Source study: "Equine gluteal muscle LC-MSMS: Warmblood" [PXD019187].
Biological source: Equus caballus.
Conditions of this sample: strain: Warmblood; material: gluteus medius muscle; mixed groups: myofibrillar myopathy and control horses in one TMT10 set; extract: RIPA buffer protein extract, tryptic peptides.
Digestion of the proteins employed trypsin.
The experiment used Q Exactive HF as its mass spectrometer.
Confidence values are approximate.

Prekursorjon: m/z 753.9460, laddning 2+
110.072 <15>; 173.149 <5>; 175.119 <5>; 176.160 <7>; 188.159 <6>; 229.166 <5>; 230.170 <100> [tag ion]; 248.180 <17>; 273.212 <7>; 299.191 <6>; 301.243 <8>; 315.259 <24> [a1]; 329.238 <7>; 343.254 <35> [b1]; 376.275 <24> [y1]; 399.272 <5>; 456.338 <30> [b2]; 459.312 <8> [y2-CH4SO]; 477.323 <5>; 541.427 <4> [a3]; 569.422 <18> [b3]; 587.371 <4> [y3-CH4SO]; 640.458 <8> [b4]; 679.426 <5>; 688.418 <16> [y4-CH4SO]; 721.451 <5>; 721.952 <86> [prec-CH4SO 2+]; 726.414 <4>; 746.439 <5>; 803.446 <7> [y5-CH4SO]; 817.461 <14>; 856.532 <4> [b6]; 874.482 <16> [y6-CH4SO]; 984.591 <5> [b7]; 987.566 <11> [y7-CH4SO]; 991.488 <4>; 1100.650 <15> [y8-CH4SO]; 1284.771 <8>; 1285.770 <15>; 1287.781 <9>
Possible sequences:
- [TMT6plex]-ILIADTQM[Oxidation]K[TMT6plex]: 99%
Mods: a TMT 6/10/11-plex tag on the N-terminus, oxidation on M8 and a TMT 6/10/11-plex tag on K9
Chemical formula: C61[13C]8H121N13[15N]2O19S
Calculated monoisotopic mass: 1505.8893 Da
Mass error: -7.9 ppm
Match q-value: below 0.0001
Protein match: Titin (TTN, A0A5F5PKC5)
Order not fixed by the main ion series: D5-T6